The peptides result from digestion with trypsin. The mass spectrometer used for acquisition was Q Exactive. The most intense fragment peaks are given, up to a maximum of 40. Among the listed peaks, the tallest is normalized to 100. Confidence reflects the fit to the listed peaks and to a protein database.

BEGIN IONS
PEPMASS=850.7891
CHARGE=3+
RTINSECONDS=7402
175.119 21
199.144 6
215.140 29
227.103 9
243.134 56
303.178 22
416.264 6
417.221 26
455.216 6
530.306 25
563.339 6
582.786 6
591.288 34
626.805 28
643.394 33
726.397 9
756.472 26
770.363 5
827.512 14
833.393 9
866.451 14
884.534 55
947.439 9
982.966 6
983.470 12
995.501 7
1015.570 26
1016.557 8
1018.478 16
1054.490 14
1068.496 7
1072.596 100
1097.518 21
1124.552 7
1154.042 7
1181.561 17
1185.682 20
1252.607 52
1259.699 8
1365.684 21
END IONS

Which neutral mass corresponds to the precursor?
First m/z − 1.00728, then × 3: 2549.345 Da.

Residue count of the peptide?
It has 25 residues.

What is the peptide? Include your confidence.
{"AILHGC(cam)TIEEGALIGMGAIILNGAR": "99%"}

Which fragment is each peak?
175.119: y1
215.140: TI internal
243.134: IE internal
303.178: y3
417.221: y4
530.306: y5
591.288: b11++
626.805: b12++
643.394: y6
756.472: y7
827.512: y8
866.451: b8
884.534: y9
995.501: b9
1015.570: y10
1072.596: y11
1124.552: b10
1181.561: b11
1185.682: y12
1252.607: b12
1365.684: b13